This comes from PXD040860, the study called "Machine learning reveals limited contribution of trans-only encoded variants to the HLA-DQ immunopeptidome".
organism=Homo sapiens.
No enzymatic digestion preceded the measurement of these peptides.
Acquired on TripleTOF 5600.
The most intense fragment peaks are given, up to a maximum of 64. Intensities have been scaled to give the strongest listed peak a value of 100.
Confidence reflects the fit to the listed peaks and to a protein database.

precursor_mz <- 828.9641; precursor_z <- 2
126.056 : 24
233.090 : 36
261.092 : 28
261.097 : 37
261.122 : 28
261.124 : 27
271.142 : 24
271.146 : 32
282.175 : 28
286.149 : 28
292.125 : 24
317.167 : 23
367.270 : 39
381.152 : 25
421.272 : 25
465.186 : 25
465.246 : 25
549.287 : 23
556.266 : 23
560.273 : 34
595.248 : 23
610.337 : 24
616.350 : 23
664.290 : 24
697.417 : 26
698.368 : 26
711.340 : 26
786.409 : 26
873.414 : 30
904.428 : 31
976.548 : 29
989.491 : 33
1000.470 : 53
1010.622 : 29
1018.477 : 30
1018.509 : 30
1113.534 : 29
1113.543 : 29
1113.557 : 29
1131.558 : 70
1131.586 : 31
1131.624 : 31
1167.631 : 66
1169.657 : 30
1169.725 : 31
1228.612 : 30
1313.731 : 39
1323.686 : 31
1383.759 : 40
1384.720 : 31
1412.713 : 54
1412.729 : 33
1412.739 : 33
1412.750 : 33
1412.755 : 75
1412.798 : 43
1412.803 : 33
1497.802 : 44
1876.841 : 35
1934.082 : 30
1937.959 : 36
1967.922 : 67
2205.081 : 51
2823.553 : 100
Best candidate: EMINPYRNLPLAII - secure, 99%
Elemental formula: C76H125N19O20S; Backbone bonds with an ion: 7 of 13; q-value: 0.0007; Source protein: Large neutral amino acids transporter small subunit 1 (SLC7A5, Q01650); Protein positions: 266-279; Protein's organism: Homo sapiens; Neutral mass: 1655.914 Da; Order not shown by the fragments: E1-M2, I3-N4, P5-R7, L11-A12
Assignments: 233.090 [a2]; 261.092 [b2]; 698.368 [b12-NH3(2+)]; 904.428 [b7]; 1000.470 [b8-H2O]; 1018.477 [b8]; 1113.557 [b9-H2O]; 1131.558 [b9]; 1169.725 [y10]; 1228.612 [b10]; 1323.686 [b11-H2O]; 1412.739 [b12]